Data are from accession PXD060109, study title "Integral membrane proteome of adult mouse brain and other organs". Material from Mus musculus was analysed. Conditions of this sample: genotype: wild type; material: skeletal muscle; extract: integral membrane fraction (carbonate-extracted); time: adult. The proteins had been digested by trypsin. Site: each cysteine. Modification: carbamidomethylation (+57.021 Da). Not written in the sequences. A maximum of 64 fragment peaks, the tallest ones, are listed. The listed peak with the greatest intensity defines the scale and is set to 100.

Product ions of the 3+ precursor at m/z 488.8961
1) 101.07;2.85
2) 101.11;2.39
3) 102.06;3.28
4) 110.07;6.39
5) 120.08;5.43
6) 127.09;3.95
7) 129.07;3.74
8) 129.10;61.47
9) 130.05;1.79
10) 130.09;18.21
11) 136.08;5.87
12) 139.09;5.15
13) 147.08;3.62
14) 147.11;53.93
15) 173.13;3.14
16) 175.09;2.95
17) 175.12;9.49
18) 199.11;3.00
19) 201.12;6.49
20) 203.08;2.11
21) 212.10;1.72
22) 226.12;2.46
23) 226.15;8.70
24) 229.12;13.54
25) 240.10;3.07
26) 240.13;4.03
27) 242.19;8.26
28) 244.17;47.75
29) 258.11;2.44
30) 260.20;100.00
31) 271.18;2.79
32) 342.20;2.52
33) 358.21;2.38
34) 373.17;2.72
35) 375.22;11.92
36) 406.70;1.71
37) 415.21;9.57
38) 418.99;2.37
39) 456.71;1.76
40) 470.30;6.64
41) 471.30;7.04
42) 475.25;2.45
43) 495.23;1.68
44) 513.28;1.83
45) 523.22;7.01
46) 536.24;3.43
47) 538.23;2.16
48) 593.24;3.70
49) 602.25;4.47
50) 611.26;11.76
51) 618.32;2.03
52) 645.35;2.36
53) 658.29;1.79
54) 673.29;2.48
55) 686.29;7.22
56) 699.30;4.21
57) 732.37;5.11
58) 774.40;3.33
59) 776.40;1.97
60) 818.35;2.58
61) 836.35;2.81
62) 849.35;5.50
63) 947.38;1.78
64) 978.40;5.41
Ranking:
1) [Formyl]-TQQHYYEKDPK [high]
Mods: formylation on the N-terminus
Calculated monoisotopic mass: 1463.6681 Da
Precursor neutral mass: 1463.666 Da
Residues whose order the peaks leave open: Q3-H4, K8-D9
Identified fragments:
101.07: Q immonium
101.11: K immonium
102.06: a1
110.07: H immonium
129.10: y1-18
130.05: b1
130.09: y1-17
136.08: Y immonium
147.11: y1
226.15: y2-18
240.10: b2-18
244.17: y2
258.11: b2
373.17: int(EKD)
495.23: a4
523.22: b4
536.24: int(YEKD)
602.25: b9-18(2+)
611.26: b9(2+)
658.29: a5
686.29: b5
849.35: b6
978.40: b7